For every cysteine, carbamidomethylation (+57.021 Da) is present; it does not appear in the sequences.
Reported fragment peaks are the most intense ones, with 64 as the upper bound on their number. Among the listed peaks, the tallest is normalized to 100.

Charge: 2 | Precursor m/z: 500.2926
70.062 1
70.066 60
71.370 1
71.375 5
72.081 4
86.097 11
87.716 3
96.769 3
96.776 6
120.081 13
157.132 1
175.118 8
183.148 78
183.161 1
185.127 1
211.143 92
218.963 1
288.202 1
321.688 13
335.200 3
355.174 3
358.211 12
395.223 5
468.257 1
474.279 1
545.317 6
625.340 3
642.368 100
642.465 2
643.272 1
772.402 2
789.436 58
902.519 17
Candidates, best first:
#1 PLFPAWLR 0.99
Modified residues: none
Molecular formula: C51H74N12O9
Backbone bonds with an ion: 7 of 7
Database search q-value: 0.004
Measured neutral mass: 998.571 Da
Peak assignments:
175.118  y1 +R
288.202  y2 +L
474.279  y3 +W
545.317  y4 +A
642.368  y5 +P
321.688  y5++
789.436  y6 +F
395.223  y6++
902.519  y7 +L
211.143  b2 +PL
358.211  b3 +F
625.340  y5-NH3
183.148  a2
355.174  PAW internal
468.257  PAWL internal
70.066  P immonium
86.097  L/I immonium
120.081  F immonium

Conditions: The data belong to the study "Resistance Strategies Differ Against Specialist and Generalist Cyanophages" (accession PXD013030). Recorded for this sample: organism: Synechococcus; treatment: cyanophage infection. Protease used: trypsin. Instrument: Q Exactive (fragmentation by HCD).